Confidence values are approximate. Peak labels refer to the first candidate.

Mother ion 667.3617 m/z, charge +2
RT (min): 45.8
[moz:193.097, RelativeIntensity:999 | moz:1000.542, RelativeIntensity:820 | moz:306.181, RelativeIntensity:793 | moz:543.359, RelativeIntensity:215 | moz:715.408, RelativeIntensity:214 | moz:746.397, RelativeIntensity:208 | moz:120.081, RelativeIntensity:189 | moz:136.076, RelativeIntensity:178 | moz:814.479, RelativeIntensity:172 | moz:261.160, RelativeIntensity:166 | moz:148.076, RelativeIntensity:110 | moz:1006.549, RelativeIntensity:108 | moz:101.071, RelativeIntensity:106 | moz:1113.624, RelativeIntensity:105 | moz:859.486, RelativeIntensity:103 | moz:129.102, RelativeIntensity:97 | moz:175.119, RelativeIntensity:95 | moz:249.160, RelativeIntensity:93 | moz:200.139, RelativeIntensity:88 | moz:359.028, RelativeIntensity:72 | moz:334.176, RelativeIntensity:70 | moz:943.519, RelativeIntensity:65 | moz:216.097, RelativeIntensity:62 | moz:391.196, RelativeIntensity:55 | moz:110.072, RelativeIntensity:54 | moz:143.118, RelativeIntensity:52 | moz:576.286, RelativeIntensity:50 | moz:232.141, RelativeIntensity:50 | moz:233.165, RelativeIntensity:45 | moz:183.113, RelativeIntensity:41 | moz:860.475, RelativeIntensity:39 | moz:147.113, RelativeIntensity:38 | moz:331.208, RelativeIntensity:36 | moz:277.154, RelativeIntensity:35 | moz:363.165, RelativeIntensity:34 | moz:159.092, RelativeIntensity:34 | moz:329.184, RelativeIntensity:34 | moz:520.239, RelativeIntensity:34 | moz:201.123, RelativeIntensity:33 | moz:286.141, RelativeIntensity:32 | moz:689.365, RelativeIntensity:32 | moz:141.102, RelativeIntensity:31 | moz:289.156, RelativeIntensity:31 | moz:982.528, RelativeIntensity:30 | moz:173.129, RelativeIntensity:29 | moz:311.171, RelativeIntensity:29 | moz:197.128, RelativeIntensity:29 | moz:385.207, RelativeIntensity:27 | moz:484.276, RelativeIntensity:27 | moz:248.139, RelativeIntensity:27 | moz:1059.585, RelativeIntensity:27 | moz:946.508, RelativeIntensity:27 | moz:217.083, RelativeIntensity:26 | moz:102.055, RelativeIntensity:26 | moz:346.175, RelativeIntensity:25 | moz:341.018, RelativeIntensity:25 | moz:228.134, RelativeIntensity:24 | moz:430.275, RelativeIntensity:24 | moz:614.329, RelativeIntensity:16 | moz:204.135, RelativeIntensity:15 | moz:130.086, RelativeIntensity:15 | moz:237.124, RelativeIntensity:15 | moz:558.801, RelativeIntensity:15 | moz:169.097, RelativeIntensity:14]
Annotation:
y1 +R: 175.119
y2 +G: 232.141
y3 +V: 331.208
y4 +V: 430.275
y5 +I: 543.359
y7 +GD: 715.408
y8 +V: 814.479
y9 +E: 943.519
y10 +G: 1000.542
y11 +I: 1113.624
b2 +[Carbamidomethyl]-YI: 334.176
b3 +G: 391.196
b4 +E: 520.239
y10-H2O: 982.528
a1: 193.097
a2: 306.181
GEV internal: 286.141
VGDI internal: 385.207
Imm-E: 102.055
Imm-Y: 136.076
Matches:
1. [Carbamidomethyl]-YIGEVGDIVVGR (probable)
Precursor error: +3.8 ppm; Share of listed intensity explained: 63%; Backbone bonds with an ion: 10 of 11; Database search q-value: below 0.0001; Source protein: Exosome complex component RRP4 (EXOSC2, Q13868); Location: 76-87

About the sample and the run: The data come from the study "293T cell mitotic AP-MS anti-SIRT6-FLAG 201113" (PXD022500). Material from Homo sapiens was analysed. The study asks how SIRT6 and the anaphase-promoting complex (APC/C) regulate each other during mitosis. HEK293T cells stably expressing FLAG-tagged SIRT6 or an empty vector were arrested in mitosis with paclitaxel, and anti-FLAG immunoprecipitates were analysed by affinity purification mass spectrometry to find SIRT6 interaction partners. Recorded for this sample: strain: HEK293T; material: cells; treatment: paclitaxel (mitotic arrest); time: mitosis; medium: DMEM with 10% fetal bovine serum; extract: anti-FLAG immunoprecipitation, in-gel digest. Protease used: trypsin. MS2 spectra: HCD, acquired on Q Exactive HF.